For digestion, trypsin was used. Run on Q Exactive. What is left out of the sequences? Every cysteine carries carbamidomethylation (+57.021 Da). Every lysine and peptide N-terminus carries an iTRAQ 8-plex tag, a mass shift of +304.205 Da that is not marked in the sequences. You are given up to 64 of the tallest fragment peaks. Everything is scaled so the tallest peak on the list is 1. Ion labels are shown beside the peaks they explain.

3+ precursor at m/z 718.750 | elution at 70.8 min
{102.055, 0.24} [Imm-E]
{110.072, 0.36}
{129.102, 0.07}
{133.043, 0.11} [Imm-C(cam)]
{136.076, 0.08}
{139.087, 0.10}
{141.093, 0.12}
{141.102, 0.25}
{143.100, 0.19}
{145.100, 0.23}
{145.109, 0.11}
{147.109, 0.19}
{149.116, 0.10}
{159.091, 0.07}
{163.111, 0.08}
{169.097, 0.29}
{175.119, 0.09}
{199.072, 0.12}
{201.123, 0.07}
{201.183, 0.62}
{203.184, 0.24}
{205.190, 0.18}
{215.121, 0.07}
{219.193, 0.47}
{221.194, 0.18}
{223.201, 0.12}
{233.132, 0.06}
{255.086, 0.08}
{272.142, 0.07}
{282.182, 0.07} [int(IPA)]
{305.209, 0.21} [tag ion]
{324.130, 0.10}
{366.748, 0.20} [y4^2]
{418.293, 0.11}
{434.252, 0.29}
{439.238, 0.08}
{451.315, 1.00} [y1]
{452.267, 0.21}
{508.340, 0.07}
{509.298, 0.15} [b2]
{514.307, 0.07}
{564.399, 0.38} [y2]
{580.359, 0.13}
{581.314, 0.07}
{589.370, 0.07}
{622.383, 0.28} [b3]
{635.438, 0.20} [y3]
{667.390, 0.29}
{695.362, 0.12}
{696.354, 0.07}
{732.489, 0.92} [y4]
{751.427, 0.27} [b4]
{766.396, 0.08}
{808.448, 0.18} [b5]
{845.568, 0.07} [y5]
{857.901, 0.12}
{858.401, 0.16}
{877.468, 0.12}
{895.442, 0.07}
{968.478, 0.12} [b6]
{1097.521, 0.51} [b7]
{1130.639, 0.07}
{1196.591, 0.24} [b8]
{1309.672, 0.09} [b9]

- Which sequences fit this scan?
  FGLEGCEVLIPALK
Confidence in the match: confident, 99%

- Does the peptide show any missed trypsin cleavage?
  Zero.

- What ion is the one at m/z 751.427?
  The identity of the m/z 751.427 peak is b4: the first 4 residues (FGLE), charge 1+.